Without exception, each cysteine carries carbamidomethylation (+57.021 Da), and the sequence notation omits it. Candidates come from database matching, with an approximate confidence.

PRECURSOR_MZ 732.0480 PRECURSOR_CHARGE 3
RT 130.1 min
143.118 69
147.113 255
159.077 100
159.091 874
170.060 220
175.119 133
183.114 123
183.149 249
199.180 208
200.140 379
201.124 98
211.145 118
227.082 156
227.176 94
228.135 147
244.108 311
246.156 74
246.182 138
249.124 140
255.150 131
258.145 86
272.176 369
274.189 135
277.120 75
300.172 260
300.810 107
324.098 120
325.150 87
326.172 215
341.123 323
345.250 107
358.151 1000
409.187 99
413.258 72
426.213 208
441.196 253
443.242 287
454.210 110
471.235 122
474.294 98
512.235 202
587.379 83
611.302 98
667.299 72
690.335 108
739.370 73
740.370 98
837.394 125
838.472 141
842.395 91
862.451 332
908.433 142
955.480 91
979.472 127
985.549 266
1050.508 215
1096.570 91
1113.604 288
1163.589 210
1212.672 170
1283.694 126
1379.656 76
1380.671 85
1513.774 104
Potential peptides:
1. WGNIPLDDAVQFNHLEVVK [secure]
Mods: none; Precursor error: +0.1 ppm; Intensity explained: 60%; Bonds covered: 14 of 18; Precursor neutral mass: 2193.122 Da; Order taken from the database: W1-G2, P5-L6, N13-H14
Explained peaks: 358.151 is b3, 159.091 is imm W, 200.140 is internal NI-CO, 862.451 is y15(2+), 341.123 is b3-NH3, 244.108 is b2, 1113.604 is y9, 443.242 is a4, 985.549 is y8, 147.113 is y1, 441.196 is internal PLDD, 183.149 is internal IP-CO, 326.172 is internal PLD, 512.235 is internal PLDDA, 1212.672 is y10, 228.135 is internal NI, 838.472 is y7, 246.182 is y2, 1283.694 is y11, 471.235 is b4, 211.145 is internal IP, 454.210 is b4-NH3, 345.250 is y3, 1513.774 is y13, 474.294 is y4, 611.302 is internal PLDDAV, 1096.570 is y9-NH3, 587.379 is y5

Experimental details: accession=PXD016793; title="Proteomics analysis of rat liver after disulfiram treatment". Derived from Rattus norvegicus. Peptides were produced with trypsin as the protease. The instrument was Q Exactive, and the fragmentation method was HCD.